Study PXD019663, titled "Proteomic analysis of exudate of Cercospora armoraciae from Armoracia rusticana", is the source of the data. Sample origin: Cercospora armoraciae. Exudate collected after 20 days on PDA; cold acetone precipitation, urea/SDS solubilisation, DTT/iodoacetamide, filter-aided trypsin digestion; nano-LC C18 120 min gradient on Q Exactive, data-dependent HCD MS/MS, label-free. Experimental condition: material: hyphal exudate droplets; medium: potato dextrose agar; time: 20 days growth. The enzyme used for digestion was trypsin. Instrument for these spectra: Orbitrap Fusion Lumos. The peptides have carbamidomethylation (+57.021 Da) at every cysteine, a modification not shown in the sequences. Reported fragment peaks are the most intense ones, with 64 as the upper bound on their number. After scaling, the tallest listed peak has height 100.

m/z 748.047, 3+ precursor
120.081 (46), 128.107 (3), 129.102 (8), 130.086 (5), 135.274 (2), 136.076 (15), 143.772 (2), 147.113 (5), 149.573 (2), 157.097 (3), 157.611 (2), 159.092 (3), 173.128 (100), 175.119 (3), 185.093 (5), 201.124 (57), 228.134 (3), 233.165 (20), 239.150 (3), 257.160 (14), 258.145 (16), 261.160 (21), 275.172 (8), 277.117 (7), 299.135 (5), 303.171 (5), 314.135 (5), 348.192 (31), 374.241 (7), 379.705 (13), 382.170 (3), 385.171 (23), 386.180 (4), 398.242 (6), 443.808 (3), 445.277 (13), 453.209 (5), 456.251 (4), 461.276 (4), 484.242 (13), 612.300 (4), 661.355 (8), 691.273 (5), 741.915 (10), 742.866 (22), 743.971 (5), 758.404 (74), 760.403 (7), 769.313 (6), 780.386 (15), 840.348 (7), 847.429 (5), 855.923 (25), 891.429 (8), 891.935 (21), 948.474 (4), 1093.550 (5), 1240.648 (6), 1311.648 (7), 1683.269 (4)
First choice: TVFLAPSNTAFEALPSEAVQK + a sodium ion in place of a proton (+21.982 Da) (site open) (high, 90%)
From protein: FAS1 domain-containing protein (CKM354_000588600, A0A9P3CH41); Residues: 259-279; Measured neutral mass: 2241.119 Da
Peaks accounted for: 120.08 = imm F | 129.10 = y1-18 | 130.09 = y1-17 | 147.11 = y1 | 157.10 = internal-PS-28 | 173.13 = a2 | 185.09 = internal-PS | 201.12 = b2 | 228.13 = internal-VQ | 233.17 = internal-FL-28 | 257.16 = y2-18 | 258.15 = y2-17 | 261.16 = internal-FL | 275.17 = y2 | 299.14 = internal-PSN | 314.14 = internal-PSE | 348.19 = b3 | 374.24 = y3 | 379.71 = y7(2+) | 385.17 = internal-PSEA | 445.28 = y4 | 461.28 = b4 | 484.24 = internal-PSEAV | 612.30 = y11-17(2+) | 661.36 = y6 | 758.40 = y7 | 855.92 = y16(2+) | 1093.55 = y10 | 1311.65 = y12